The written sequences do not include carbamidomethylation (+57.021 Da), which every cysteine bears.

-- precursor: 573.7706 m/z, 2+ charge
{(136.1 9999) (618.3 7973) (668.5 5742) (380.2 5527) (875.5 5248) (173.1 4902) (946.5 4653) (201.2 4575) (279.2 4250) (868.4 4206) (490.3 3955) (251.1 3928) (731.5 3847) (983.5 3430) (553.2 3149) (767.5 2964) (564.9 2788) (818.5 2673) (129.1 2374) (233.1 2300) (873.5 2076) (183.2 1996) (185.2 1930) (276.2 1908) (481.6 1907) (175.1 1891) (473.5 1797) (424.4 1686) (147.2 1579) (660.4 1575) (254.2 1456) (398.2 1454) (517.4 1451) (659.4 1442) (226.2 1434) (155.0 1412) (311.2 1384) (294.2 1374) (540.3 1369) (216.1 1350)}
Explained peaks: {"129.1": "y_1-H2O", "147.2": "y_1", "251.1": "a_2", "276.2": "y_2-H2O", "279.2": "b_2", "294.2": "y_2", "380.2": "b_3", "553.2": "y_5", "564.9": "precursor-H2O²⁺", "668.5": "y_6", "767.5": "y_7", "868.4": "y_8", "983.5": "y_9"}
Suggested sequence: YDTVDGTTFK
ID confidence: 0.99
PTMs: none
Elemental formula: C51H75N11O19
Theoretical neutral mass: 1145.5241 Da
Precursor mass error: +2.2 ppm
Intensity explained: 36%
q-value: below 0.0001
Taxon: Salmonella phage
Neutral mass: 1145.527 Da

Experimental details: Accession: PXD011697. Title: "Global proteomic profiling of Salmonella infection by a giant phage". Species sampled: Salmonella phage SPN3US. Experimental condition: material: cells; medium: M9CA medium with glucose. Peptides were generated by digestion with trypsin. Measured on Orbitrap Fusion Lumos. MS2 resolution: low (0.5 m/z tolerance).